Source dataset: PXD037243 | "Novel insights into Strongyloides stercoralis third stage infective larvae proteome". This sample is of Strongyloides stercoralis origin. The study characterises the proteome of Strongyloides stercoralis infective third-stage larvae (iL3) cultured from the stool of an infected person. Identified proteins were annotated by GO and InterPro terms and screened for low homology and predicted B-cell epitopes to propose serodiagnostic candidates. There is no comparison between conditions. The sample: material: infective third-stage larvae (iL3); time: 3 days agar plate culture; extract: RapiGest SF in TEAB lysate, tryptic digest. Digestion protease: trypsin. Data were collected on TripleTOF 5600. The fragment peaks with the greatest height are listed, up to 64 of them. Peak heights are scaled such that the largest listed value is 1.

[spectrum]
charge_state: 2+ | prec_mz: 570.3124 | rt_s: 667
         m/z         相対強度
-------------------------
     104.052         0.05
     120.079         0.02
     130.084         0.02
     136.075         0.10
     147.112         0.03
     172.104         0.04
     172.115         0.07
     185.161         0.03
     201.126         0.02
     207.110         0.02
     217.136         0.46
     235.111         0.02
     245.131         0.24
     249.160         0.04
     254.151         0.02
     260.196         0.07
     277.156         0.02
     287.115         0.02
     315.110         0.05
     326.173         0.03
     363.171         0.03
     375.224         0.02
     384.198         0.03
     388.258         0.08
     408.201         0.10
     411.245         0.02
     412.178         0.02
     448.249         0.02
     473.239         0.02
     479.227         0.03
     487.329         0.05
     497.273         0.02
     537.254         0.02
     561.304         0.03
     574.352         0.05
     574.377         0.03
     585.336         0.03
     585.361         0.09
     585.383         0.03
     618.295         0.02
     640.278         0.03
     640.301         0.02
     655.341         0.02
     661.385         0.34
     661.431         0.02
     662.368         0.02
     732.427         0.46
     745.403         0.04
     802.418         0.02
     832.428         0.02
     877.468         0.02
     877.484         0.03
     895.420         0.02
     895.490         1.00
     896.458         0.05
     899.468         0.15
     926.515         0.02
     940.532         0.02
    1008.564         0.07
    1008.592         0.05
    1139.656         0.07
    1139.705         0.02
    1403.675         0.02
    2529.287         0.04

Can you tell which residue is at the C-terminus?
Lysine, K.

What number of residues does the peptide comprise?
Length: 11 residues.

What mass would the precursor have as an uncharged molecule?
Evaluating 2 × (m/z − 1.00728) gives 1138.610 Da.

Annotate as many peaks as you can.
Imm-M (104.052) | y1-NH3 (130.084) | Imm-Y (136.075) | y1 (147.112) | a2 (217.136) | b2 (245.131) | y2 (260.196) | y4 (388.258) | b3 (408.201) | y9(2+) (448.249) | b4 (479.227) | y5 (487.329) | p-H2O(2+) (561.304) | y6 (574.352) | y7 (661.385) | y8 (732.427) | y9-H2O (877.484) | y9 (895.490) | y10 (1008.564)

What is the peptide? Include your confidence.
1. MLYASSVGALK: 0.99